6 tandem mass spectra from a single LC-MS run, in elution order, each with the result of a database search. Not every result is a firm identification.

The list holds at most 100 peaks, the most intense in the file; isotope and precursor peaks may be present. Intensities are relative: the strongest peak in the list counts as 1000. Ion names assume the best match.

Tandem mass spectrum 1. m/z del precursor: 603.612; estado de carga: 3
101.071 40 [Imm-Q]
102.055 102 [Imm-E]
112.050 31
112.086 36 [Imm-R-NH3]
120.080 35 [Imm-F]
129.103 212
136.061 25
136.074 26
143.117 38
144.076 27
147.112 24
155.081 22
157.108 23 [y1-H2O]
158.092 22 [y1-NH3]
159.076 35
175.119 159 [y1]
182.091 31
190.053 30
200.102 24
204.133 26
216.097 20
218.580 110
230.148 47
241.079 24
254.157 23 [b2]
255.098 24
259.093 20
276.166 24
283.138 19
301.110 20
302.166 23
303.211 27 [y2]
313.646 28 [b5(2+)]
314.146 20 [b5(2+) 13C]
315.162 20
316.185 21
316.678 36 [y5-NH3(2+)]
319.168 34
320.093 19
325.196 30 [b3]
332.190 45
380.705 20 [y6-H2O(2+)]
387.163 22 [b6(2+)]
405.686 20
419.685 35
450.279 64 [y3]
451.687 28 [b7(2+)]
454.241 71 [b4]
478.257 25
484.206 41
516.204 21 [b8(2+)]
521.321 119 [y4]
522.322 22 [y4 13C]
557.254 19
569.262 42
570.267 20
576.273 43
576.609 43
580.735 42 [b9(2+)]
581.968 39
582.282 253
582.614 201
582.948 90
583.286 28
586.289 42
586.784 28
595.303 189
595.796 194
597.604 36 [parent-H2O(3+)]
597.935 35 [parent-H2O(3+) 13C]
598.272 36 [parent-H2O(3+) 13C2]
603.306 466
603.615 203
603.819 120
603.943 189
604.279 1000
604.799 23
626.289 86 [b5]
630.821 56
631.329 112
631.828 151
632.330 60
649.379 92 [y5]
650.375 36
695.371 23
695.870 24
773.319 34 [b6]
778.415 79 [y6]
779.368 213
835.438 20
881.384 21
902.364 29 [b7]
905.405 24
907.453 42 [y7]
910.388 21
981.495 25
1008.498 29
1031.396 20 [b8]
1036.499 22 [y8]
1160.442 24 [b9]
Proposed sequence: RPAED[+57.0215]M[+15.9949]EEEQAFKR
Posterior probability: 70%
Also possible: RPAE[+57.0215]DM[+15.9949]EEEQAFKR, 5%
The fragments leave the site open.

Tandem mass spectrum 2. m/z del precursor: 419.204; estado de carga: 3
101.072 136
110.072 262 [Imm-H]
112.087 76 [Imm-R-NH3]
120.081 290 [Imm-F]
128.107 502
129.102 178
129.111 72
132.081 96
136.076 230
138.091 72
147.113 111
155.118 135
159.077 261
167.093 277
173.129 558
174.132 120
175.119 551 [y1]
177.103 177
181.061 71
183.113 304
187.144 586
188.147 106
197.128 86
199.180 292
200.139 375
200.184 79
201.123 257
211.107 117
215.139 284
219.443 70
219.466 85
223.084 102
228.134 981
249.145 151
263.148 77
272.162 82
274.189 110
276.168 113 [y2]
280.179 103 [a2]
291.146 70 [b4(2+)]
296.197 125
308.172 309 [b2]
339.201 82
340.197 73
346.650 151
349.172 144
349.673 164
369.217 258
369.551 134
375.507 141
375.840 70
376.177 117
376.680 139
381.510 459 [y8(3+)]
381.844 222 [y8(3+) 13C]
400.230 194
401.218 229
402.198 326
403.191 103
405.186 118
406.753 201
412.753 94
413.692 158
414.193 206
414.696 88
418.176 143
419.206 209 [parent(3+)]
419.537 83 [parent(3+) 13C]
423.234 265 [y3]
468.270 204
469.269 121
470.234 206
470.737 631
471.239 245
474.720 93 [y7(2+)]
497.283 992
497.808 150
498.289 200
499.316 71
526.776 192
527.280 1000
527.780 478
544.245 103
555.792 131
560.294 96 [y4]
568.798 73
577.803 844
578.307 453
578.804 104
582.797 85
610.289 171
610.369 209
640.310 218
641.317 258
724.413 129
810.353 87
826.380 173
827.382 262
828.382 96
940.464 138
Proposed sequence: LH[+57.0215]IC[+57.0215]DHFTR
Posterior probability: 40%
Also possible: n/a

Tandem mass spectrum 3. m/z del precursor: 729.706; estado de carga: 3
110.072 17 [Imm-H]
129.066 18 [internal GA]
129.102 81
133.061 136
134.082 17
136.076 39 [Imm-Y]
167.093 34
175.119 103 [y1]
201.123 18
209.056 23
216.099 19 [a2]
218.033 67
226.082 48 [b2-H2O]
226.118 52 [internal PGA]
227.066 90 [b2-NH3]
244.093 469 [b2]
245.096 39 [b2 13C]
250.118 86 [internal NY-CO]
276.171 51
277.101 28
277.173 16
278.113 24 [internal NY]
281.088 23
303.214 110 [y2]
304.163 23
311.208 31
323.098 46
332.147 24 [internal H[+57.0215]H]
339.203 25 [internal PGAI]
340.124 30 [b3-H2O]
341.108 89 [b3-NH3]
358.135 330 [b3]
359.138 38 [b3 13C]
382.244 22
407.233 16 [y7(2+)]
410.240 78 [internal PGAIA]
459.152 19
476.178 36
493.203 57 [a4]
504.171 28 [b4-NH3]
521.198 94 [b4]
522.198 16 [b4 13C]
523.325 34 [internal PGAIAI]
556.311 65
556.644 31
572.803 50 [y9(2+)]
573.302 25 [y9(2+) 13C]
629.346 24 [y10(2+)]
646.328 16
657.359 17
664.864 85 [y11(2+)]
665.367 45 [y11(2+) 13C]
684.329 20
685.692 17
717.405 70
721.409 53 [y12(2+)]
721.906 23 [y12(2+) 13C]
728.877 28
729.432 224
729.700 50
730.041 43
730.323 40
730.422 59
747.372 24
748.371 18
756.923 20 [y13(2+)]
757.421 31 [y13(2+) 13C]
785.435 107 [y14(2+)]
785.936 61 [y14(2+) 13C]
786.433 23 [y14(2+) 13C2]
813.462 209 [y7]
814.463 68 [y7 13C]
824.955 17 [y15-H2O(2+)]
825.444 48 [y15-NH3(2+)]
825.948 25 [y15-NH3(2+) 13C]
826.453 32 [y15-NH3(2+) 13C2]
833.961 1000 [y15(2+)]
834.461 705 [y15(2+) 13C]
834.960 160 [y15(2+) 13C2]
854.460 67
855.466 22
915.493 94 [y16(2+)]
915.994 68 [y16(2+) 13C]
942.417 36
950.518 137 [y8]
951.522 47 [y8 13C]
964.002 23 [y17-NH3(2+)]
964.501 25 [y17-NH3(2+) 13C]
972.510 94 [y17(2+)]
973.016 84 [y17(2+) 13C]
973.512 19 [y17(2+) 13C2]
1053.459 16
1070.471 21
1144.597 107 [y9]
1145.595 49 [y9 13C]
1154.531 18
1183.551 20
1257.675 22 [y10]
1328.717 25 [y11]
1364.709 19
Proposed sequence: DQNYPGAIAIH[+57.0215]HPNVAEKR
Posterior probability: 75%
Also possible: n/a

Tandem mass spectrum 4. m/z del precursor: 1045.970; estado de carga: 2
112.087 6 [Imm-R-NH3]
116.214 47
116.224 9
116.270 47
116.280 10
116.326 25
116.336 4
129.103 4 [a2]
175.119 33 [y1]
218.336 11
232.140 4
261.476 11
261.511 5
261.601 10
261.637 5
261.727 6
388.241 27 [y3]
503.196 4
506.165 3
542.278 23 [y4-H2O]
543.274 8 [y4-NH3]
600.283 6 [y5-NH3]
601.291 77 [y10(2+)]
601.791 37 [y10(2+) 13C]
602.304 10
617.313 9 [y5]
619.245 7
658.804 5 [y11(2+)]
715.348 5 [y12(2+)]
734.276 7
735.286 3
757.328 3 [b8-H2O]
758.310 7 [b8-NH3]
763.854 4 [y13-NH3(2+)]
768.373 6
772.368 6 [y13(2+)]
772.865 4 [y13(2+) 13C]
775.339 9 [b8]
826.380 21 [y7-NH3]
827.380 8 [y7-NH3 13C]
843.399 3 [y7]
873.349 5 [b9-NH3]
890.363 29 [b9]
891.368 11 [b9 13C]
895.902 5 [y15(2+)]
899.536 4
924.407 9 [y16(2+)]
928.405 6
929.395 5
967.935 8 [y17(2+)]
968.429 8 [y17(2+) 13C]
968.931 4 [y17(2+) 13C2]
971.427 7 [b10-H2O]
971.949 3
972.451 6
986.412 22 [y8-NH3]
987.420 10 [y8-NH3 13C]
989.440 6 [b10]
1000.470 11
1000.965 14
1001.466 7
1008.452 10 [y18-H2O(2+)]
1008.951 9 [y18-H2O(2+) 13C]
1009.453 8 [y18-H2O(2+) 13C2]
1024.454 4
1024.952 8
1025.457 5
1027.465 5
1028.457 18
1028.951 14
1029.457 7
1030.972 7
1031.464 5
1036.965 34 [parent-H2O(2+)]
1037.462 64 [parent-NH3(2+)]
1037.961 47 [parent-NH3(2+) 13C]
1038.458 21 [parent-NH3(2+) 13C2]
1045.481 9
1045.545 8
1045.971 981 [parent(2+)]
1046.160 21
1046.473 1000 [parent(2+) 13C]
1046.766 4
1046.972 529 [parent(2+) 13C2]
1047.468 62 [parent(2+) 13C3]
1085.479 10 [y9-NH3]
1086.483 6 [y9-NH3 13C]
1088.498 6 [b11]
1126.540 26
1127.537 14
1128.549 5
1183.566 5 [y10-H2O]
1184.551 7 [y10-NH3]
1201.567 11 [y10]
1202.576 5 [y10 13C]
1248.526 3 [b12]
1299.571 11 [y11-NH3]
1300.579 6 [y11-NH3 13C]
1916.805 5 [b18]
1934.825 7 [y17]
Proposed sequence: GVSGSC[+57.0215]NIDVVC[+57.0215]PEGD[+57.0215]GRR
Posterior probability: 75%
Also possible: n/a

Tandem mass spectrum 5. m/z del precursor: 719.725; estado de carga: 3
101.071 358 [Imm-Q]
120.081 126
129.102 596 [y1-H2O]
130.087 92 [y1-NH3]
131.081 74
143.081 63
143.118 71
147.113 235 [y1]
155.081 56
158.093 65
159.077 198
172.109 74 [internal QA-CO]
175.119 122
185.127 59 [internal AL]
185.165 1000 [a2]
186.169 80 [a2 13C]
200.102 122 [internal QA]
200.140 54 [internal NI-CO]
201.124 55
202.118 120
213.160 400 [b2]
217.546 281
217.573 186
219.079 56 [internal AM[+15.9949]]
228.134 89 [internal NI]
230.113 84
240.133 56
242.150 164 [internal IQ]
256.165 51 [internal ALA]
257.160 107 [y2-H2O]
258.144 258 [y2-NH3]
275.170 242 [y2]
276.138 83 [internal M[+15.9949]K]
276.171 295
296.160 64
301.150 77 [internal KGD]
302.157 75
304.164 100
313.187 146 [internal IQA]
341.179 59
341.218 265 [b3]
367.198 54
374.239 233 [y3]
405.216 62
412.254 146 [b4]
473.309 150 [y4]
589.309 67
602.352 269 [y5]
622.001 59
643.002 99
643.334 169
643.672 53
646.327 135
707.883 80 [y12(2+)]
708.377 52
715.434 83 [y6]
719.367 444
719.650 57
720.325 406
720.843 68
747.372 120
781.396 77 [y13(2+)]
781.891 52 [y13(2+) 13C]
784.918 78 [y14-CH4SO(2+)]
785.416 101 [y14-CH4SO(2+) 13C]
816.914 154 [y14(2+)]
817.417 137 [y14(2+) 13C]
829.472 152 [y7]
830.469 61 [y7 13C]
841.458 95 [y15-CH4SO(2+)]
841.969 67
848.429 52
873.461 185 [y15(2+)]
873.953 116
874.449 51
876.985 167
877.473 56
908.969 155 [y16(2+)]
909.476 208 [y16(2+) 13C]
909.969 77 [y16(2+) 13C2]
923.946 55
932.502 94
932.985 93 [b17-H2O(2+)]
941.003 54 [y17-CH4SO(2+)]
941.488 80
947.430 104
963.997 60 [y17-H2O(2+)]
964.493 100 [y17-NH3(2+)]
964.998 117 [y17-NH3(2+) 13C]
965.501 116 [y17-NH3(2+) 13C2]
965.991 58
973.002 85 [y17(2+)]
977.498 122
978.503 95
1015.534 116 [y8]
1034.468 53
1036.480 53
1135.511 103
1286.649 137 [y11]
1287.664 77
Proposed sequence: VIQALAM[+15.9949]KGDVE[+57.0215]NIEVVQK
Posterior probability: 75%
Also possible: VIQALAM[+15.9949]KGD[+57.0215]VENIEVVQK, 15%
The fragments leave the site open.

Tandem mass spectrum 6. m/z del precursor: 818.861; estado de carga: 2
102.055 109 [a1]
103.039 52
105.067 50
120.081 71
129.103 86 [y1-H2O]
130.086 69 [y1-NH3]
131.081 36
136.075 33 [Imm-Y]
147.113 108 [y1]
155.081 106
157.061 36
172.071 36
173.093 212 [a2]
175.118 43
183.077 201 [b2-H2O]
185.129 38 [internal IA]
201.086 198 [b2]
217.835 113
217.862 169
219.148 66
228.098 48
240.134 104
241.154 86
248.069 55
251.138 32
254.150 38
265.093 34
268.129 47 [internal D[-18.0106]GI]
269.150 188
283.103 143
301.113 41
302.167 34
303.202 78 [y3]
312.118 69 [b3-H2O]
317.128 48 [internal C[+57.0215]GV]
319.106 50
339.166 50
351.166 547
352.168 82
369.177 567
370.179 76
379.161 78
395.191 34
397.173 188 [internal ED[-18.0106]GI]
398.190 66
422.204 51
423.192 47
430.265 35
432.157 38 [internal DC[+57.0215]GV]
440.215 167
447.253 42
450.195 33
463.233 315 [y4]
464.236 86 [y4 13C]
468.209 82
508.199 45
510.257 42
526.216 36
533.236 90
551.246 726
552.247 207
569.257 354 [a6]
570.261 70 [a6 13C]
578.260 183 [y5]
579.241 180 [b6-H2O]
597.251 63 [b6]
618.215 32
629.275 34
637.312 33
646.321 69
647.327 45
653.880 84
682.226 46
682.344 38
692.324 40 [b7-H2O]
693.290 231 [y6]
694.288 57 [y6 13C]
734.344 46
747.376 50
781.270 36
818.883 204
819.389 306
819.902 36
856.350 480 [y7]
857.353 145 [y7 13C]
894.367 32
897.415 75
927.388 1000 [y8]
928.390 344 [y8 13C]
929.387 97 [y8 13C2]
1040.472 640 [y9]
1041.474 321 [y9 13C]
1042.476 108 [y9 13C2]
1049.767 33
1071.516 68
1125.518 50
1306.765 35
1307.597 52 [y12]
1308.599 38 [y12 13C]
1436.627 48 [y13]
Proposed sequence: EAED[-18.0106]GIIAYDDC[+57.0215]GVK
Posterior probability: 80%
Also possible: EAE[-18.0106]DGIIAYDDC[+57.0215]GVK, 5%
The fragments leave the site open.

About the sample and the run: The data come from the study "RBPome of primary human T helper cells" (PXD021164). The sample comes from Homo sapiens. Recorded for this sample: material: CD4+ T helper cells (TH0 culture); treatment: UV crosslinking; extract: oligo-dT RNA interactome capture eluate, RNase treated. Digestion: trypsin. The instrument was Q Exactive HF, and the fragmentation method was HCD.